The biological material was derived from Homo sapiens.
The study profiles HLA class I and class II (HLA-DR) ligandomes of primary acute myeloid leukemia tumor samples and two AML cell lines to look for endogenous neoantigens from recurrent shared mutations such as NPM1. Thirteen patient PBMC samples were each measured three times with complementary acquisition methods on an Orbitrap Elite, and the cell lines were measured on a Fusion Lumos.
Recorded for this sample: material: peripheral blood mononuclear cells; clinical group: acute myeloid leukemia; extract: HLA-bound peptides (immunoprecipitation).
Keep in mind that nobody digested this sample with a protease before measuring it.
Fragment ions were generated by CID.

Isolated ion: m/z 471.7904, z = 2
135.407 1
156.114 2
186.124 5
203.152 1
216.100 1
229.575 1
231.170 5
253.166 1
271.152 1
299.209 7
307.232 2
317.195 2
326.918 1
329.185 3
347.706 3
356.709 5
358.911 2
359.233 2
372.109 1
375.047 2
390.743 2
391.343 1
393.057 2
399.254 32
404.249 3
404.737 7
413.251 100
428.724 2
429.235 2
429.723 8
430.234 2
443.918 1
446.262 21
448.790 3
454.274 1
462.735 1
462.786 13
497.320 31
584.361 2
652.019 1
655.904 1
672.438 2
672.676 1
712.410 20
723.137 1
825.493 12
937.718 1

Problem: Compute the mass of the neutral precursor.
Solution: 941.566 Da, obtained as 2 × (m/z − 1.00728).

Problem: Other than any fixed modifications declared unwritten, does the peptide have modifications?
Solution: No, none to report.

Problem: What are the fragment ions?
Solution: 413.251 (b7^2+); 497.320 (b4); 446.262 (y4); 712.410 (b6); 462.786 (precursor-H2O^2+); 825.493 (b7); 404.737 (b7-NH3^2+); 231.170 (y2); 356.709 (b6^2+); 404.249 (b7-H2O^2+); 329.185 (int. ISQ); 347.706 (b6-H2O^2+); 429.235 (y4-NH3); 672.438 (y6); 359.233 (y3); 271.152 (b2); 216.100 (int. SQ)

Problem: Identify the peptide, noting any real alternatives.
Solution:
1. NRLISQIV 98%